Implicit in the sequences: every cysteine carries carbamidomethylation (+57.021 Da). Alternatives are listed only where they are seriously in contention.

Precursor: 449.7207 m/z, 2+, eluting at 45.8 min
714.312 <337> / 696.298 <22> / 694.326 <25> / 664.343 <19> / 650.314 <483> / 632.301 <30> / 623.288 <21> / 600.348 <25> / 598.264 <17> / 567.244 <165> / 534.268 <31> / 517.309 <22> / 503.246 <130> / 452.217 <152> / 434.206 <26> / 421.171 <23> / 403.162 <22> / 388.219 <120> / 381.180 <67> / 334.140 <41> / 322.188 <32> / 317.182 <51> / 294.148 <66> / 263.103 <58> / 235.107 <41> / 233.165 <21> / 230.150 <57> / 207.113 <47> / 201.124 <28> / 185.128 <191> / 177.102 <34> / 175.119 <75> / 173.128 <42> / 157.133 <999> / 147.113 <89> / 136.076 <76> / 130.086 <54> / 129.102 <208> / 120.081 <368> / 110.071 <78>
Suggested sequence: AIFDASM(+15.99)K
Match probability: 99%
Modified residues: oxidation on M7
Chemical formula: C39H63N9O13S
Monoisotopic mass: 897.4266 Da
Bonds covered: 6 of 7
Precursor neutral mass: 897.427 Da
Order not shown by the fragments: A1-I2
Fragment assignments:
ion	m/z
immonium F	120.081
y(1)-H2O	129.102
y(1)-NH3	130.086
y(1)	147.113
a(2)	157.133
b(2)	185.128
y(2)-CH4SO	230.150
int. FD-CO	235.107
int. FD	263.103
y(2)	294.148
y(3)-CH4SO	317.182
int. FDA	334.140
y(3)	381.180
y(4)-CH4SO	388.219
int. FDAS	421.171
y(4)-H2O	434.206
y(4)	452.217
y(5)-CH4SO	503.246
y(5)	567.244
y(6)-CH4SO	650.314
y(6)-H2O	696.298
y(6)	714.312

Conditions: Protease for the digest: trypsin. Note that the data were acquired on Orbitrap Exploris 480 with HCD fragmentation.